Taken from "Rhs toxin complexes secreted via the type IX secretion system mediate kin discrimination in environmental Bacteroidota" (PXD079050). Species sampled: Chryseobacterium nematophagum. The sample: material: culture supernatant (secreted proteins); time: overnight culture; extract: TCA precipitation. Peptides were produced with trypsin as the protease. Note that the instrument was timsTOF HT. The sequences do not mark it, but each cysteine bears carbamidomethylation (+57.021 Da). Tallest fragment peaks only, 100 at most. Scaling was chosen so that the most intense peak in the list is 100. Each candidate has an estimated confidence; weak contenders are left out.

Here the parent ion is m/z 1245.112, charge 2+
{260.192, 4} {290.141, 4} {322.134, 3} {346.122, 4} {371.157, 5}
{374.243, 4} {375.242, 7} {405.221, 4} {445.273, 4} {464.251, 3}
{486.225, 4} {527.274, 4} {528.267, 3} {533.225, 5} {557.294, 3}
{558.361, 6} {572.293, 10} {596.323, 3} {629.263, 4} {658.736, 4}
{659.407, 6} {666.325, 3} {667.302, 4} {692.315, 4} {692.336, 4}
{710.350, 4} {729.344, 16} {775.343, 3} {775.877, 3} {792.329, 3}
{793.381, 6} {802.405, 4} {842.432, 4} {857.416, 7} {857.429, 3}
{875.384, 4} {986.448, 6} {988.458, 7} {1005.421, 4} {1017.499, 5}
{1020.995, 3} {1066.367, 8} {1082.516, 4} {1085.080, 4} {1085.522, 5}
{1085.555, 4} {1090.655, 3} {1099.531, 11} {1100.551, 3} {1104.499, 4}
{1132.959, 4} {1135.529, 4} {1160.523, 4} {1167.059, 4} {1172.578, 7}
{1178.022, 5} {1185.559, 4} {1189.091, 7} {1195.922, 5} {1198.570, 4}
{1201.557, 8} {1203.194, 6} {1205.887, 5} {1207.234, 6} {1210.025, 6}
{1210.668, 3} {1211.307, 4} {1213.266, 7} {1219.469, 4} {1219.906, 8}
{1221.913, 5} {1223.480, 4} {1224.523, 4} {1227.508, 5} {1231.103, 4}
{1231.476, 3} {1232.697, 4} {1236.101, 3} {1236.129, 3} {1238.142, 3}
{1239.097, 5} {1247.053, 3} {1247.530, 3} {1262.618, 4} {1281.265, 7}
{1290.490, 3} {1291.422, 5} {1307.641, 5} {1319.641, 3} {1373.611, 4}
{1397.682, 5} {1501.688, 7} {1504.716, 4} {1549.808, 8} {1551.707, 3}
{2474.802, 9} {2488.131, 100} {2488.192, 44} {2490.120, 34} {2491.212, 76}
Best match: SAYLQETFYVGDNNLDTLANIK
Chance of being right: 0.90
Next best: none close
Molecular formula: C111H169N27O38; Calculated monoisotopic mass: 2488.2122 Da; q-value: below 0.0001; Protein: Large ribosomal subunit protein uL10 (rplJ, A0A3M7TMI0); Species: Chryseobacterium nematophagum; Precursor neutral mass: 2488.209 Da; Residues whose order the peaks leave open: S1-Y3, L4-E6, Y9-D16, I21-K22
What each peak is:
260.192,y2
322.134,b3
374.243,y3
445.273,y4
558.361,y5
659.407,y6
692.315,b6
793.381,b7
1185.559,b10-NH3
1236.101,parent-H2O++
1549.808,y14